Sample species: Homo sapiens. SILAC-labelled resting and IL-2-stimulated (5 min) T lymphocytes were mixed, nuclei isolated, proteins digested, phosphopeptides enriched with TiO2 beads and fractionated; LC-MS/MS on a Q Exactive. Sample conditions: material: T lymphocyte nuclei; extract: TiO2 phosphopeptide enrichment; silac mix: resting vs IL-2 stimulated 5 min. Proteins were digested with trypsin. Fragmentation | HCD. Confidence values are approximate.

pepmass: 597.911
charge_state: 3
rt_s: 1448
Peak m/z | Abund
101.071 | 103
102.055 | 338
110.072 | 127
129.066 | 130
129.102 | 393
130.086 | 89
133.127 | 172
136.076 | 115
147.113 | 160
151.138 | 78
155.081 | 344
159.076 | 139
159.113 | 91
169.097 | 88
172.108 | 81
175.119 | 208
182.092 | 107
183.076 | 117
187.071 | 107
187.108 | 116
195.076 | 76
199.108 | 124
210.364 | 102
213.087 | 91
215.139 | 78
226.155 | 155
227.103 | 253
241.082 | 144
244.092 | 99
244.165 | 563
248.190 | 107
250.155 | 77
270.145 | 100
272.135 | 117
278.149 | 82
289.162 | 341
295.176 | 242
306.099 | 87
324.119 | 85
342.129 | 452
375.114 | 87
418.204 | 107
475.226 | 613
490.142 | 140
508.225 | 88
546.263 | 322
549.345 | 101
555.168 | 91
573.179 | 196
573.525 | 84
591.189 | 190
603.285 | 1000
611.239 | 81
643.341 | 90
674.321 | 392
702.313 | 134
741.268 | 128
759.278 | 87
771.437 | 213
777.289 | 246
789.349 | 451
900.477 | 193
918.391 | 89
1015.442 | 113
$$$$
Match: VSTN[+0.9840]GSDDPEDAGAGENR
Confidence: near certain
Modified residues: deamidation on N4 | Theoretical neutral mass: 1790.7191 Da | Matched intensity: 48% | Taxon: Homo sapiens | Observed mass: 1790.711 Da | Residues the ladder does not order: V1-S2, T3-D8
Fragment annotation: 102.055: imm E | 159.113: a2 | 169.097: b2-H2O | 175.119: y1 | 187.108: b2 | 244.092: internal DAG | 270.145: b3-H2O | 272.135: y2-NH3 | 289.162: y2 | 324.119: internal DPE-H2O | 342.129: internal DPE | 375.114: internal N[+0.9840]GSD | 418.204: y3 | 475.226: y4 | 508.225: y10 2+ | 546.263: y5 | 603.285: y6 | 674.321: y7 | 759.278: b8-H2O | 777.289: b8 | 789.349: y8 | 918.391: y9 | 1015.442: y10